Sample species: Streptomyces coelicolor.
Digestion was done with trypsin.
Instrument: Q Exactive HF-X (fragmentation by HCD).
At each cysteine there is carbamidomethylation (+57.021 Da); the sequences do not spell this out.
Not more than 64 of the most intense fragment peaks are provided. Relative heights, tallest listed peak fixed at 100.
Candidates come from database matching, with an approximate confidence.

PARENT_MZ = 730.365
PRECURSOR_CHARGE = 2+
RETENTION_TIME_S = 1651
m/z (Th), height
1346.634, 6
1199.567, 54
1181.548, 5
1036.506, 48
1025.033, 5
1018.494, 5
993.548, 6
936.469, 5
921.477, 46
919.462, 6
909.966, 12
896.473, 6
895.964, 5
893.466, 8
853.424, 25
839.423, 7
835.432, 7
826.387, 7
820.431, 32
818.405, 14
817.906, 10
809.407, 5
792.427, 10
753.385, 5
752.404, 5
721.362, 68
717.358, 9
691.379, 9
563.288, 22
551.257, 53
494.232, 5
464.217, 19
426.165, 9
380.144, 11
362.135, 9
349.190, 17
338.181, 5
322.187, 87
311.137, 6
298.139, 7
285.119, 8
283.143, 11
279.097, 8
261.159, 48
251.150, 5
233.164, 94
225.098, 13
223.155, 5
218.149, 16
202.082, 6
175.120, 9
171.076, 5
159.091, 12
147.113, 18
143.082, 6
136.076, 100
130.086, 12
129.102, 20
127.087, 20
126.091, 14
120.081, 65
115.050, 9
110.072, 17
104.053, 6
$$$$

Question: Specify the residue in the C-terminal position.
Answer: Arginine (R).

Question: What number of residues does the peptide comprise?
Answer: 12 residues in total.

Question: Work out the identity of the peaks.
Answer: 175.120 [y1], 322.187 [y2], 494.232 [y4], 551.257 [y5], 721.362 [y6], 820.431 [y7], 921.477 [y8], 1036.506 [y9], 1199.567 [y10], 1346.634 [y11], 261.159 [b2], 1018.494 [y9-H2O], 1181.548 [y10-H2O], 233.164 [a2], 115.050 [internal GG], 279.097 [internal YD], 283.143 [internal FY-CO], 311.137 [internal FY], 362.135 [internal YDT-H2O], 380.144 [internal YDT], 426.165 [internal FYD], 120.081 [imm(F)], 126.091 [imm(K(ac)-NH3)], 136.076 [imm(Y)]

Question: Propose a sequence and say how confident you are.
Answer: LFYDTVK[Acetyl]GGDFR
Certainty: almost certain, 99%

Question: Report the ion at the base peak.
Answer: m/z 136.076: imm(Y), the immonium ion of tyrosine.